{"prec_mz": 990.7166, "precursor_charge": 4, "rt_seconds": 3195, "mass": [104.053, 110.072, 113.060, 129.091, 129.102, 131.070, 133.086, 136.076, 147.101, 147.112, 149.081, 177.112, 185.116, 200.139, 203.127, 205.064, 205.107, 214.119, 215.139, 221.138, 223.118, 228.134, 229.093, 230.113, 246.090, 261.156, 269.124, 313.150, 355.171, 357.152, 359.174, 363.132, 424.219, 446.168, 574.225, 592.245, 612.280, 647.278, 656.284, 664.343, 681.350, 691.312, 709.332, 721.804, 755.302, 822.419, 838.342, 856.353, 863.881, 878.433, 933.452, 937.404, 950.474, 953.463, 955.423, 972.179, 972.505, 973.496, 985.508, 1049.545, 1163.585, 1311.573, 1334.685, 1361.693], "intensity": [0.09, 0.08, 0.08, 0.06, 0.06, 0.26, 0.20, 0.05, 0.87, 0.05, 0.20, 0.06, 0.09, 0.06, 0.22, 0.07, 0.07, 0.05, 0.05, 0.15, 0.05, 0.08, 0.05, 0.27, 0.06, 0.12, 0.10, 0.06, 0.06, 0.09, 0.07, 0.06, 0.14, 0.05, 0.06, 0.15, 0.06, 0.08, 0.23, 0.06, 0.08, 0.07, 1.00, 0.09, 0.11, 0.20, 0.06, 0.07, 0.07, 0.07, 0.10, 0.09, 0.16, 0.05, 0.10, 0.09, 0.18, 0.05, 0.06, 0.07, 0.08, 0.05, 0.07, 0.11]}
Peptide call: M(ox)GGTTQYTVNNQMVNATLMNIADNPTNVQLPGMYNK - 90%
Molecular formula: C166H267N47O57S4; Explained intensity: 53%; Backbone bonds with an ion: 17 of 35; Observed mass: 3958.837 Da
Peak annotations: 104.053 imm(M) | 129.102 y1-H2O | 136.076 imm(Y) | 147.112 y1 | 200.139 internal NI-CO | 205.064 b2 | 214.119 internal VN | 215.139 internal TL | 228.134 internal NI | 229.093 internal NN | 230.113 internal TQ | 246.090 internal MN | 261.156 y2 | 313.150 internal NPT | 355.171 y6++ | 357.152 internal NNQ | 359.174 internal QMV | 363.132 b4 | 424.219 y3 | 446.168 b5-H2O | 574.225 b6-H2O | 592.245 b6 | 612.280 y5 | 681.350 y12++ | 709.332 y6 | 755.302 b7 | 822.419 y7 | 838.342 b8-H2O | 856.353 b8 | 933.452 y8-NH3 | 937.404 b9-H2O | 950.474 y8 | 955.423 b9 | 1049.545 y9 | 1163.585 y10 | 1311.573 b12 | 1361.693 y12

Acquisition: Sample origin: Arabidopsis thaliana. Sample conditions: material: anthers; time: flower stage 12-15; genotype: QQS overexpression (35S:QQS-GFP); extract: anti-GFP immunoprecipitation. The proteins had been digested by trypsin. Instrument: LTQ (fragmentation by HCD).